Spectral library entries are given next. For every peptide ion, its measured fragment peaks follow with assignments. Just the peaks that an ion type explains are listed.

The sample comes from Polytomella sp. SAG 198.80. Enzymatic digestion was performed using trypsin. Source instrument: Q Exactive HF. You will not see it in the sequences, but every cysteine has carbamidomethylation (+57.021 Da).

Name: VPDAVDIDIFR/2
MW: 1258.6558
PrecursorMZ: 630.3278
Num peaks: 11
120.081 9 F immonium
175.119 7 y1
284.123 7 PDA internal
435.272 10 y3
550.297 7 y4
580.798 20 y10 2+
663.379 16 y5
778.407 71 y6
877.476 47 y7
948.515 67 y8
1063.540 100 y9
Confidence in the match: 90%

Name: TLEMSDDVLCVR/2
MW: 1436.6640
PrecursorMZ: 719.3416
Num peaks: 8
175.118 12 y1
187.144 17 a2
547.296 12 y4
646.363 19 y5
761.389 39 y6
963.450 100 y8
1094.481 85 y9
1223.528 82 y10
Confidence in the match: 99%

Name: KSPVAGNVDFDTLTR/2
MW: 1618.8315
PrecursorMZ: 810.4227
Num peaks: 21
169.133 3 PV-CO internal
175.119 2 y1
197.128 2 PV internal
268.165 2 PVA internal
284.160 1 SPV internal
490.297 8 y4
538.298 1 PVAGNV internal
596.290 4 y11-NH3 2+
605.320 2 y5
702.855 10 y13 2+
752.393 14 y6
867.419 24 y7
949.465 2 y8-NH3
966.482 18 y8
1080.528 13 y9
1137.554 55 y10
1191.577 9 y11-NH3
1208.588 100 y11
1307.648 20 y12
1404.691 34 y13
1491.731 17 y14
Confidence in the match: 99%

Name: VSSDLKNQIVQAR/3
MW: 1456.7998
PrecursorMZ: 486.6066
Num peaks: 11
175.119 8 y1
341.218 10 QIV internal
374.214 6 y3
473.283 19 y4
586.363 14 y5
671.355 5 y12-NH3 2+
697.399 5 y6-NH3
714.424 27 y6
811.433 11 y7-NH3
828.469 100 y7
956.557 25 y8
Confidence in the match: 99%